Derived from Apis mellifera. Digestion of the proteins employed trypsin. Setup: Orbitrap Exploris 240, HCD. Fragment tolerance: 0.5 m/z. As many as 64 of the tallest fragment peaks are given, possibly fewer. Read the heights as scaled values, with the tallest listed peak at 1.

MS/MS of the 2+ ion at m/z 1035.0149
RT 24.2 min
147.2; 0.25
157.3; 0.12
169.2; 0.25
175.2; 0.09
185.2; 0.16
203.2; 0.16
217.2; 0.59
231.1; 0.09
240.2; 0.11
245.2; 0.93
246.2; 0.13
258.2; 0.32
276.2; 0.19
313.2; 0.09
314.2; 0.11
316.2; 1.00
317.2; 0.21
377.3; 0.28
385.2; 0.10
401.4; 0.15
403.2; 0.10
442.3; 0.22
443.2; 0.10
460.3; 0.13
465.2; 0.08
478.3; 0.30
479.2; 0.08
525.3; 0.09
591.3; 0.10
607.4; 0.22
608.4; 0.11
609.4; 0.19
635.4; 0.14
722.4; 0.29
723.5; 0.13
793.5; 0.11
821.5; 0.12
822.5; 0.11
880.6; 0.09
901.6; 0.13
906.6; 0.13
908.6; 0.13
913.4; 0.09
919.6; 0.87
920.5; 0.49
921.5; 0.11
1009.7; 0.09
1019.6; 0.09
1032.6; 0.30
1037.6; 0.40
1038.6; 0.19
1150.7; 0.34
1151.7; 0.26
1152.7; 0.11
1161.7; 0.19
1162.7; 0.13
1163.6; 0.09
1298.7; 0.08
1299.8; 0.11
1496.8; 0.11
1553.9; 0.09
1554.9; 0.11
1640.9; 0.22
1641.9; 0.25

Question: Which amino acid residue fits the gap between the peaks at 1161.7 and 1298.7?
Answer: The separation is 137.0, consistent with histidine (H) at residue mass 137.1.

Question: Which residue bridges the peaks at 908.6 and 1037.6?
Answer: Taking the difference yields 129.0, in agreement with glutamate (E), residue mass 129.0.

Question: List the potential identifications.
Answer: IMAISGPTHELPSQETTEK
Confidence: high

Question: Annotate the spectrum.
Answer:
y1 147.2
a2 217.2
b2 245.2
y2-H2O 258.2
y2 276.2
b3 316.2
y3 377.3
a4 401.4
y4-H2O 460.3
y4 478.3
y4 13C 479.2
y5 607.4
y5 13C 608.4
y7 822.5
a9 880.6
y8-H2O 901.6
b9 908.6
y8 919.6
y8 13C 920.5
b10-H2O 1019.6
y9 1032.6
b10 1037.6
b10 13C 1038.6
b11 1150.7
b11 13C 1151.7
y10 1161.7
y10 13C 1162.7
y11 1298.7
y13 1496.8
y14 1553.9
y14 13C 1554.9
y15 1640.9
y15 13C 1641.9